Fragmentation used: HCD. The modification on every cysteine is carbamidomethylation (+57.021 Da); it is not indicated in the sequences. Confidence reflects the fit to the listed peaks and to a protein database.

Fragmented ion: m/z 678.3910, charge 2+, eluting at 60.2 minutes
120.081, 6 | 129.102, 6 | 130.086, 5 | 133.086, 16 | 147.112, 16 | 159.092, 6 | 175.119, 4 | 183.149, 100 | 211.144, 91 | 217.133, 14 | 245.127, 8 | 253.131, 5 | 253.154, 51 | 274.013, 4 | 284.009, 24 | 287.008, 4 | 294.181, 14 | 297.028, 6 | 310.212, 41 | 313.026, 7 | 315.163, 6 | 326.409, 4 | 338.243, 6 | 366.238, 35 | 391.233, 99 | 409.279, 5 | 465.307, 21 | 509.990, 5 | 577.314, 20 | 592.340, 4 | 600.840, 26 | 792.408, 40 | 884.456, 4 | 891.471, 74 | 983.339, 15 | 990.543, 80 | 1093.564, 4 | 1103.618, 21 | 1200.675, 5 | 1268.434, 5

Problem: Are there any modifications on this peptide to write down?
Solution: Yes, the peptide bears acetylation on the N-terminus.

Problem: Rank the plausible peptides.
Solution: [+42.0106]-LPLVVNTWPFK, near certain

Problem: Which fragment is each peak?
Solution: 120.081 imm F | 129.102 y1-H2O | 130.086 y1-NH3 | 147.112 y1 | 159.092 imm W | 183.149 int(PL-CO) | 211.144 int(PL) | 217.133 int(PF-CO) | 245.127 int(PF) | 253.154 b2 | 294.181 y2 | 310.212 int(PLV) | 315.163 int(VNT) | 338.243 a3 | 366.238 b3 | 391.233 y3 | 409.279 int(PLVV) | 465.307 b4 | 577.314 y4 | 600.840 y10++ | 792.408 y6 | 891.471 y7 | 990.543 y8 | 1103.618 y9 | 1200.675 y10

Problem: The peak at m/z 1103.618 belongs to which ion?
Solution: That's y9 at m/z 1103.618, in other words the last 9 residues (LVVNTWPFK), charge 1+.

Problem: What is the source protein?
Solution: N(4)-(beta-N-acetylglucosaminyl)-L-asparaginase (AGA, P20933), residues 27 to 37.